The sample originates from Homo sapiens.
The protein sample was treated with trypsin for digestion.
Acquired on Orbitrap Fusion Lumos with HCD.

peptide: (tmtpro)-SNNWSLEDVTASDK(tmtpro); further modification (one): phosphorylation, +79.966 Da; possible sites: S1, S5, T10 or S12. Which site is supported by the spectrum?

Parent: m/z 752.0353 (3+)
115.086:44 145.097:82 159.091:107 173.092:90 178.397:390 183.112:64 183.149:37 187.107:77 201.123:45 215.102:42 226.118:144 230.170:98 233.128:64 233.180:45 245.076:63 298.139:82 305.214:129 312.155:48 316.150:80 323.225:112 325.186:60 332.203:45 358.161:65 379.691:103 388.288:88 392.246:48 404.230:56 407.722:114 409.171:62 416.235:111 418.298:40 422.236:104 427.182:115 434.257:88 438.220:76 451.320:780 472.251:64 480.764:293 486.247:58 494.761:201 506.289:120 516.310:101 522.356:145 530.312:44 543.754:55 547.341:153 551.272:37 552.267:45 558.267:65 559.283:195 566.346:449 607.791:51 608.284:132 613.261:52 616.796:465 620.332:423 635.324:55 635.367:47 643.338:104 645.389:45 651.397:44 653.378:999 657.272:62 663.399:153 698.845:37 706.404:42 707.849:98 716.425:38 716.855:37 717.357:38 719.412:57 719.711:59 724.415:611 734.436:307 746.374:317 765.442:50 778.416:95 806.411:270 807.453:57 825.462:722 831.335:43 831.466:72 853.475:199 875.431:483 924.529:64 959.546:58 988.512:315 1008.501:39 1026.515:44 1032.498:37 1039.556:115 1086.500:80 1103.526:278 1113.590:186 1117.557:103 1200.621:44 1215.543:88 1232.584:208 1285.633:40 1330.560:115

The site that agrees with b2+ at 506.289, b3+ at 620.332 and b4+ at 806.411 is S5 and not S1. Take y5+ at 825.462, y7+ at 1039.556 and b8+ at 1330.560: this evidence fits S5 and not T10. Judged by y3+ at 653.378, y4+ at 724.415 and y5+ at 825.462, the fit is to S5 and not to S12. Position of the modification: S5. Written out: (tmtpro)-SNNWS(ph)LEDVTASDK(tmtpro).

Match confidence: near certain
Ion assignments: internal TA-CO (145.10) | imm W (159.09) | internal TA (173.09) | internal VT-H2O (183.11) | internal DV-CO (187.11) | internal VT (201.12) | internal DV (215.10) | internal ED (245.08) | internal DVT-H2O (298.14) | tag ion (305.21) | internal DVT (316.15) | internal LED (358.16) | b1+ (392.25) | y5-H2O++ (404.23) | y1+ (451.32) | b2+ (506.29) | y2+ (566.35) | b3+ (620.33) | y3-H2O+ (635.37) | y3+ (653.38) | y4-H2O+ (706.40) | y4+ (724.42) | a4+ (778.42) | b4+ (806.41) | y5-H2O+ (807.45) | y5+ (825.46) | b5-H3PO4+ (875.43) | y6+ (924.53) | b6-H3PO4+ (988.51) | y7+ (1039.56) | b6+ (1086.50) | b7-H3PO4+ (1117.56) | b7+ (1215.54) | b8-H3PO4+ (1232.58) | b8+ (1330.56)